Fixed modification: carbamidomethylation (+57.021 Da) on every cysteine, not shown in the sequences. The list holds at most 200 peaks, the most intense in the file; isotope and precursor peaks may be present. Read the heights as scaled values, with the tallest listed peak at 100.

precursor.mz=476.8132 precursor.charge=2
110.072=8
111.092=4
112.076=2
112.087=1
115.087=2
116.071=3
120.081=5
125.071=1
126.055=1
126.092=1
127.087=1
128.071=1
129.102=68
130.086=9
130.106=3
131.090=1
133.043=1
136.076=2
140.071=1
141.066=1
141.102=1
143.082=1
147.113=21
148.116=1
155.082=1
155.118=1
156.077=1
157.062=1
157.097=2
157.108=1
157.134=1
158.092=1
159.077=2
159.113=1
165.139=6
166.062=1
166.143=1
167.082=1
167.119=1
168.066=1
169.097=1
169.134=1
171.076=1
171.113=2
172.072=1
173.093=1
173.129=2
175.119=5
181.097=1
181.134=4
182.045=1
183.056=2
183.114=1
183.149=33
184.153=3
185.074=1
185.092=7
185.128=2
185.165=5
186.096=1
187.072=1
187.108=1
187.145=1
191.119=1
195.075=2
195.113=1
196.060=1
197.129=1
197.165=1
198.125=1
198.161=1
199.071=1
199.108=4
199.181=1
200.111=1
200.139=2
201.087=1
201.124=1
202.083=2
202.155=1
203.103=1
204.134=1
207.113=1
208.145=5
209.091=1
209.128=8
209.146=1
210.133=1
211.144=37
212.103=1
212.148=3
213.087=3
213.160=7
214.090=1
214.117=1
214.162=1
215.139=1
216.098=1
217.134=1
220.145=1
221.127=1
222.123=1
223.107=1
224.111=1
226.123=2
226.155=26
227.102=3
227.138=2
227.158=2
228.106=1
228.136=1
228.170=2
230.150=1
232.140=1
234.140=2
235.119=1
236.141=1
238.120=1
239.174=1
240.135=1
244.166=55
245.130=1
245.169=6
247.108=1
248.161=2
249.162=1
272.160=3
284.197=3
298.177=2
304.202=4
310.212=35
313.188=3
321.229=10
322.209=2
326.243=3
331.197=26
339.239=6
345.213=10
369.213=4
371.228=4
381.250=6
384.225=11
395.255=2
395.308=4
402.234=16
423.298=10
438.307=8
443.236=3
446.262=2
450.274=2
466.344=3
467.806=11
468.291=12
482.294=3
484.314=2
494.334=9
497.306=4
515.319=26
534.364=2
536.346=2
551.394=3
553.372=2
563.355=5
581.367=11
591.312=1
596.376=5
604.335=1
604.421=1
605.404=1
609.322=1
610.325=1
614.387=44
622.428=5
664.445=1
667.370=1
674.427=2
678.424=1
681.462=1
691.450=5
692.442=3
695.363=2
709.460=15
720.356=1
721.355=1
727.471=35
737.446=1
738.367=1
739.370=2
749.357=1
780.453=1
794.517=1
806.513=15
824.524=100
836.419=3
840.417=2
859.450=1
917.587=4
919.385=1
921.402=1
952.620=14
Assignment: KPLVIASPK
Assignment confidence: very strong
PTMs: none | Theoretical neutral mass: 951.6117 Da | Mass error: +0.2 ppm | Matched intensity: 75% | Bond coverage: 8 of 8 | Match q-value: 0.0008 | Taxon: Spodoptera frugiperda | Stretches of unproven order: none
Peaks accounted for:
y1 147.113
y2 244.166
y3 331.197
y4 402.234
y5 515.319
y6 614.387
y7 727.471
y8 824.524
b2 226.155
b3 339.239
b4 438.307
b5 551.394
b6 622.428
b7 709.460
b8 806.513
y1-18 129.102
y1-17 130.086
y2-17 227.138
y3-18 313.188
y4-18 384.225
y5-18 497.306
y6-18 596.376
b2-18 208.145
b2-17 209.128
b3-18 321.229
b3-17 322.209
b4-17^2+ 211.144
b5-17 534.364
b6-18 604.421
b6-17 605.404
b7-18 691.450
a2 198.161
a7 681.462
parent-18^2+ 467.806
parent 952.620
int. AS-18 141.066
int. SP-28 157.097
int. IA-28 157.134
int. AS 159.077
int. SP-18 167.082
int. SP 185.092
int. IA 185.128
int. LV-28 185.165
int. LV 213.160
int. IAS 272.160
int. VIA 284.197
int. PLV 310.212
int. LVI 326.243
int. IASP 369.213
int. VIAS 371.228
int. PLVI 423.298
int. PLVIA 494.334
int. PLVIAS 581.367
y1-18 isotope 130.106
y1-17 isotope 131.090
y1 isotope 148.116
int. SP isotope 186.096
b2-18 isotope 209.146
b2-17 isotope 210.133
int. LV isotope 214.162
b2 isotope 227.158
y2 isotope 245.169

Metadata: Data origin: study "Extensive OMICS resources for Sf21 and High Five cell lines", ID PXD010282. The study's record names Spodoptera frugiperda and Trichoplusia ni. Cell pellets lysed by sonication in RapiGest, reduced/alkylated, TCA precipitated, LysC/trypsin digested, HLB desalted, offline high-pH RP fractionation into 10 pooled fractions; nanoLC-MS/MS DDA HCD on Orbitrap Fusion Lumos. Conditions of this sample: strain: Sf21; material: cells; extract: tryptic peptides, high pH reversed-phase prefractionated; method: MaxQuant Andromeda peak list, HCD FTMS. Protease: trypsin. Charge deconvolution was applied to those fragments whose charge was readable.